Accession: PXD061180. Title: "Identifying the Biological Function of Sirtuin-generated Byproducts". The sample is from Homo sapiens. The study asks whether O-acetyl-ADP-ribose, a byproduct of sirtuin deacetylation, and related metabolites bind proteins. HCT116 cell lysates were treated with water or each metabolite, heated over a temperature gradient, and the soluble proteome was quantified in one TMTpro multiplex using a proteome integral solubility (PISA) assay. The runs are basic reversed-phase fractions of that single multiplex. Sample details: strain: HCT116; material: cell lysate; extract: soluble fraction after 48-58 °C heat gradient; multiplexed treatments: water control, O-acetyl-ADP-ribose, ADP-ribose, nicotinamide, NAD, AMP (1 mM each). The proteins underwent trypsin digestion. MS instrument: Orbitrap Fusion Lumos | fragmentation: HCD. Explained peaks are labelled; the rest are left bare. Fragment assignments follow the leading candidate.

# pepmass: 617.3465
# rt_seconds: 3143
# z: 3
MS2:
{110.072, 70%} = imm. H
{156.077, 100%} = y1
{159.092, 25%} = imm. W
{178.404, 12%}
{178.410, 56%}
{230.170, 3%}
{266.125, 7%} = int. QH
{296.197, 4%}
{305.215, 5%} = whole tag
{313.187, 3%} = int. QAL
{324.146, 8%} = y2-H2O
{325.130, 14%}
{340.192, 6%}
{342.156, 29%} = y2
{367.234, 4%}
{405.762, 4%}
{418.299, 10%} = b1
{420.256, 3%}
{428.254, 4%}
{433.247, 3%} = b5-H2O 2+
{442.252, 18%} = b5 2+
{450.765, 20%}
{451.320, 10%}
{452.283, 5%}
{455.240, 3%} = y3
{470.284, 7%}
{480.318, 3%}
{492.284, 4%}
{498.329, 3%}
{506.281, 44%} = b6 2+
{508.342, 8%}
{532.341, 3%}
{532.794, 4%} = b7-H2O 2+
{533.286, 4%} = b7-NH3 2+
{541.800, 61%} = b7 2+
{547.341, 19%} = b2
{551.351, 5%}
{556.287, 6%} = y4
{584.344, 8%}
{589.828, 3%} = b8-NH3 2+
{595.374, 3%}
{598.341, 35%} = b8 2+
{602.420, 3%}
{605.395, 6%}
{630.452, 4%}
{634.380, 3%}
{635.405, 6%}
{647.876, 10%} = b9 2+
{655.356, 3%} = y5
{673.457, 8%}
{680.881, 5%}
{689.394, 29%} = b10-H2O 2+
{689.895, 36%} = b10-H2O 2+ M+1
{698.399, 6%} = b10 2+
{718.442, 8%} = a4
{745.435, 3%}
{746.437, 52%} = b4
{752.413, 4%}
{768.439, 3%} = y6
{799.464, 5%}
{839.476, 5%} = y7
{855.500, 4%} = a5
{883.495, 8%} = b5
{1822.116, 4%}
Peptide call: (tmtpro)-LEAQHQALVTLWH
Chance of being right: 0.99
Modifications: a TMTpro tag on the N-terminus
Theoretical neutral mass: 1849.0171 Da
Mass error: +0.3 ppm
Share of listed intensity explained: 72%
Bonds covered: 11 of 12
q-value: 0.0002
Taxon: Homo sapiens
Specificity: one end was not made by the enzyme
Residues whose order the peaks leave open: A3-Q4